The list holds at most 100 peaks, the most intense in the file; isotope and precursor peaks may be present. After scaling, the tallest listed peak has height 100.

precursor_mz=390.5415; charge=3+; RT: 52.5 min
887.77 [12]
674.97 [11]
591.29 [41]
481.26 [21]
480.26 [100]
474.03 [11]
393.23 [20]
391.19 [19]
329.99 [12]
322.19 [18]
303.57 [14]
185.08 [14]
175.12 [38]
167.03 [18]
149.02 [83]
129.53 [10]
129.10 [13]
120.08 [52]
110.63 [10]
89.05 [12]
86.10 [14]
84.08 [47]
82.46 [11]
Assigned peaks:
175.12	y1 +R
322.19	y2 +F
393.23	y3 +A
480.26	y4 +S
591.29	b4
84.08	immonium K-NH3
120.08	immonium F
481.26	y4 13C
Call: KWEFVSAFR (0.99)
Modified residues: none; Molecular formula: C57H80N14O13; Monoisotopic mass: 1168.6029 Da; Share of listed intensity explained: 56%; Bonds covered: 5 of 8; Order not shown by the fragments: K1-F4

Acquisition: Material from Bos taurus was analysed. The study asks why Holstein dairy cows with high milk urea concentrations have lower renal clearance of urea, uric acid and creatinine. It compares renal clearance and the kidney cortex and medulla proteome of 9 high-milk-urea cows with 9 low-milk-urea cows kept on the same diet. Experimental condition: strain: German Holstein; material: kidney cortex and medulla; medium: total mixed ration, 15% crude protein. The sample was digested using trypsin. Instrument for these spectra: Q Exactive HF.